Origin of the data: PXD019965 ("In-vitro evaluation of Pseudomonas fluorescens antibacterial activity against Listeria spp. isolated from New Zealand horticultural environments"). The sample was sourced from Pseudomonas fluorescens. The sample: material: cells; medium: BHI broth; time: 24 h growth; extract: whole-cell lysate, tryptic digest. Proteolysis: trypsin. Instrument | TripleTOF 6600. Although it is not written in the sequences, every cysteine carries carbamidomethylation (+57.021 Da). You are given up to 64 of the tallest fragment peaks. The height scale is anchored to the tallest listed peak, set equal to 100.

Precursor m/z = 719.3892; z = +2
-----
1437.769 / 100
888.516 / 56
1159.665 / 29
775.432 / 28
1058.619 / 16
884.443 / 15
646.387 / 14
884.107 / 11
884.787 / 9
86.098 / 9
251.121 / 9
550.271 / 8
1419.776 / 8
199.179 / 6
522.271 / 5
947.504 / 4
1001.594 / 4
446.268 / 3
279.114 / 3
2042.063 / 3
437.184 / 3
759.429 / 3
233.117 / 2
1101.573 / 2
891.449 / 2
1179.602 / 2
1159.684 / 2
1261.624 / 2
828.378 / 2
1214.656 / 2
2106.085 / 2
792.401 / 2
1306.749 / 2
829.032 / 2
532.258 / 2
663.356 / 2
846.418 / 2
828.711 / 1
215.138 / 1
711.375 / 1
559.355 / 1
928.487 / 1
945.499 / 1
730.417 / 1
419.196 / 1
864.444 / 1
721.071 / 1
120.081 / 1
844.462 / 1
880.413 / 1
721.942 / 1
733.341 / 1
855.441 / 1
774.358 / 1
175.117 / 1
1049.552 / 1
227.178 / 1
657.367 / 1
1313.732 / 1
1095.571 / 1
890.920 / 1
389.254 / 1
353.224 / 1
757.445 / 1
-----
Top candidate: MFTGIIESIGTIR (0.99)
Calculated monoisotopic mass: 1436.7697 Da | Share of listed intensity explained: 73% | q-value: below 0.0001 | From protein: Riboflavin synthase (ribE, A0A5E6UX69) | Residues: 1-13 | Observed mass: 1436.764 Da | Residues the ladder does not order: T11-I12
Assigned peaks:
y1: 175.117
y3: 389.254
y4: 446.268
y5: 559.355
y6: 646.387
y7: 775.432
y8: 888.516
y9: 1001.594
y10: 1058.619
y11: 1159.665
y12: 1306.749
b2: 279.114
b4: 437.184
b5: 550.271
b6: 663.356
b7: 792.401
b10: 1049.552
b5-H2O: 532.258
a2: 251.121
a5: 522.271
precursor: 1437.769
int TI: 215.138
immonium L/I: 86.098
immonium F: 120.081